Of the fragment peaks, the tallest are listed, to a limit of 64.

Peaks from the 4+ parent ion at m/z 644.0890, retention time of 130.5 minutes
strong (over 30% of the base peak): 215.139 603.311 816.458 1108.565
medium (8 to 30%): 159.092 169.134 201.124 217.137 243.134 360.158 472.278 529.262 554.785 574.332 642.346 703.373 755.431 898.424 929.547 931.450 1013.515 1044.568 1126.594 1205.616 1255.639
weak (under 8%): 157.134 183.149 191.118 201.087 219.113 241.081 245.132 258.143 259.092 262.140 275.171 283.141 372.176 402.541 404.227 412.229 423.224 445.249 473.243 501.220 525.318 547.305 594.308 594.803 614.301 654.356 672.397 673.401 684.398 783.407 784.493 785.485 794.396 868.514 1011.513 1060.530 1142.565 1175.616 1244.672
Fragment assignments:
m/z 275.171: y2
m/z 412.229: y3
m/z 525.318: y4
m/z 654.356: y5
m/z 783.407: y6
m/z 898.424: y7
m/z 1011.513: y8
m/z 1108.565: y9
m/z 554.785: y9++
m/z 1205.616: y10
m/z 603.311: y10++
m/z 402.541: y10+++
m/z 243.134: b2
m/z 372.176: b3
m/z 501.220: b4
m/z 614.301: b5
m/z 1255.639: b11
m/z 258.143: y2-NH3
m/z 594.308: y10-H2O++
m/z 594.803: y10-NH3++
m/z 215.139: a2
m/z 201.087: int(AE)
m/z 241.081: int(EE-H2O)
m/z 259.092: int(EE)
m/z 423.224: int(PPLD)
Possible sequences:
- LEEELLKAEEALPPLDEELHQK - 99%
Chemical formula: C114H185N27O40; Calculated mass: 2572.3272 Da; Precursor mass error: -0.1 ppm; Protein: Uncharacterized protein aq_616 (aq_616, O66868); Protein positions: 105-126; Neutral mass: 2572.327 Da
Probably mixed in: IMDIIEGITGAR (2+, m/z 644.85): b2 245.132, b3 360.158, y4 404.227, b4 473.243, y6 574.332, y7 703.373, y8 816.458, y9 929.547, y10 1044.568

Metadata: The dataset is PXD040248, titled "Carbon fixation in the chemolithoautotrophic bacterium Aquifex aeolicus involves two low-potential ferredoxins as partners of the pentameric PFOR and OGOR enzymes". Taxonomy: Aquifex aeolicus. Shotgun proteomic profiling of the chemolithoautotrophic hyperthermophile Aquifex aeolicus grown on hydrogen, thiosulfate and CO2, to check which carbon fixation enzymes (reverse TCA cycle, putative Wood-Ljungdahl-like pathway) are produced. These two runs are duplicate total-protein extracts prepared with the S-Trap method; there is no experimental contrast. The protease here was trypsin. For these measurements the instrument was Q Exactive and fragmentation was done by HCD.